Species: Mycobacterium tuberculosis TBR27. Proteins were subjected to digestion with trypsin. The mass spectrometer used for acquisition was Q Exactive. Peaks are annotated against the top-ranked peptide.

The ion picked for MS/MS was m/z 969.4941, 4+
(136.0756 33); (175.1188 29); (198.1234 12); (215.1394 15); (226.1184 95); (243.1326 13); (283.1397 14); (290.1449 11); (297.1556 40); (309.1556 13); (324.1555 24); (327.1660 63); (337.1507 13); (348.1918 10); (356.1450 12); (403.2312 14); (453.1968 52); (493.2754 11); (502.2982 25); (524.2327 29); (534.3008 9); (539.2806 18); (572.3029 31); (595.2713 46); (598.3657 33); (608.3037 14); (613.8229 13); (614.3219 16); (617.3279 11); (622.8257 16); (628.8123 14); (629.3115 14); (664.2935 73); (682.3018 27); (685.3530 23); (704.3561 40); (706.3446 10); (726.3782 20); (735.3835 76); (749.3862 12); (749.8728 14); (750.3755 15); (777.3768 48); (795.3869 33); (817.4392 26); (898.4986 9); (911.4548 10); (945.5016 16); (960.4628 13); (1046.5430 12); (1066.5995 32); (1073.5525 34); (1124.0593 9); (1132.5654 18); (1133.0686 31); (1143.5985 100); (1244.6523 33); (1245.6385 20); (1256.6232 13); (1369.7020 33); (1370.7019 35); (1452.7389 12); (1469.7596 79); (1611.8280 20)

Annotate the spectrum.
ion	m/z
y(10)	1143.5985
internal-PQ	226.1184
y(13)	1469.7596
internal-PQT	327.1660
internal-PPEE	453.1968
internal-PPEEAA	595.2713
internal-PQA	297.1556
y(6)	704.3561
b(12)+i	1370.7019
y(11)	1244.6523
imm(Y)	136.0756
b(12)	1369.7020
y(21)^2+i	1133.0686
y(10)^2	572.3029
y(1)	175.1188
internal-PPEEA	524.2327
y(7)	817.4392
y(4)	502.2982
internal-PPE	324.1555
b(12)^2	685.3530
b(14)	1611.8280
y(13)-H2O^2	726.3782
y(11)+i	1245.6385
y(21)^2	1132.5654
b(5)	539.2806
y(11)^2	622.8257
y(11)-H2O^2+i	614.3219
y(8)	945.5016
b(13)^2+i	750.3755
a(2)	215.1394
internal-PQAPVD	608.3037
b(13)^2	749.8728
y(3)	403.2312
b(2)	243.1326
y(11)-H2O^2	613.8229
internal-PQT-H2O	309.1556
y(13)-NH3	1452.7389
y(9)	1046.5430
internal-PQ-CO	198.1234
internal-PEE	356.1450
y(2)	290.1449
y(5)	617.3279
internal-PQAPV	493.2754
y(21)-NH3^2	1124.0593

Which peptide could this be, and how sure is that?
{"IEPQAPVDKDLYELPPEEAASIPQTPTQLSDVIDR": 0.98}

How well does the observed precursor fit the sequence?
m/z (calc) = 969.4954; error = -1.3 ppm.

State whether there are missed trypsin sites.
1 left uncut: after K9.